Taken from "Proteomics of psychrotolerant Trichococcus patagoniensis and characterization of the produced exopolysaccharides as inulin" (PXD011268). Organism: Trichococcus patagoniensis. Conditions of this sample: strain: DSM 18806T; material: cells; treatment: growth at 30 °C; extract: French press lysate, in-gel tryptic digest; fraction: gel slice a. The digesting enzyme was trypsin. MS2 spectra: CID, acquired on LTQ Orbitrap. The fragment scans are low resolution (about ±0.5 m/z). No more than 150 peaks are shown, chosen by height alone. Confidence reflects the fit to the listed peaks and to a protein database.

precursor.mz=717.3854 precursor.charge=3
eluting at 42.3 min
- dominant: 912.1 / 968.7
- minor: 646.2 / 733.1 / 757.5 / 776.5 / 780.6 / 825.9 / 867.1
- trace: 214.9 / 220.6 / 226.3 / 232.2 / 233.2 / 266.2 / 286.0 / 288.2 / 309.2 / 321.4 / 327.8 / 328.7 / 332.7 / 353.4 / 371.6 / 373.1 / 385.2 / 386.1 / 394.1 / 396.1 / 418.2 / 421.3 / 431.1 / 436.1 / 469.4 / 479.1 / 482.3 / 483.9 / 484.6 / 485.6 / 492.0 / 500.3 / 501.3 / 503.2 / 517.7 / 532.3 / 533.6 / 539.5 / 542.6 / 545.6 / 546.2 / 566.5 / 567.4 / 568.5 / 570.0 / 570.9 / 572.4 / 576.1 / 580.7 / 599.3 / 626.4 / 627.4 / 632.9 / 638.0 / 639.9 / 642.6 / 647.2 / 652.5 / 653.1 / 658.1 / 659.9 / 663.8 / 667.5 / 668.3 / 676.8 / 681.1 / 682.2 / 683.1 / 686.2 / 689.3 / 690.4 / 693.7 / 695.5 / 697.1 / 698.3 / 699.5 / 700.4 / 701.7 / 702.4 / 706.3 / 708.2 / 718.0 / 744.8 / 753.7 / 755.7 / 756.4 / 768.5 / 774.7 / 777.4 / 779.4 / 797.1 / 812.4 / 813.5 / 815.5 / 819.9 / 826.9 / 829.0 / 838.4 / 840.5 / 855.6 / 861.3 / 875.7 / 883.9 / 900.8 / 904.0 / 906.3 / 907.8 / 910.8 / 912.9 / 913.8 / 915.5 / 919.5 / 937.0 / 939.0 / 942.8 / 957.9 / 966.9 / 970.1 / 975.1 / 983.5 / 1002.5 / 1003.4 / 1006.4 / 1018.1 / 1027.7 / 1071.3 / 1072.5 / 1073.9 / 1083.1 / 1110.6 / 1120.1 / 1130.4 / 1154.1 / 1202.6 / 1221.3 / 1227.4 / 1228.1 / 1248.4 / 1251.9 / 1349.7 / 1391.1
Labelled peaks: 1202.6 (y11) | 733.1 (y13(2+)) | 776.5 (y14(2+)) | 825.9 (y15(2+)) | 912.1 (y17(2+)) | 968.7 (y18(2+)) | 646.2 (y18(3+)) | 753.7 (b14(2+)) | 1002.5 (b19(2+)) | 668.3 (b7-H2O)
Possible sequences:
1. TLLGDVSDFQTAKEIVSQAK, 0.99
Modified residues: none | Chemical formula: C94H156N24O33 | Matched intensity: 50% | Bonds covered: 8 of 19 | From protein: 3-oxoacyl-[acyl-carrier-protein] reductase (C8U37_10975, A0A2T5IKF3) | Protein positions: 57-76 | Organism: Trichococcus patagoniensis | Precursor neutral mass: 2149.134 Da | Residues whose order the peaks leave open: T1-L2, G4-D5, D8-F9, Q10-E14, I15-A19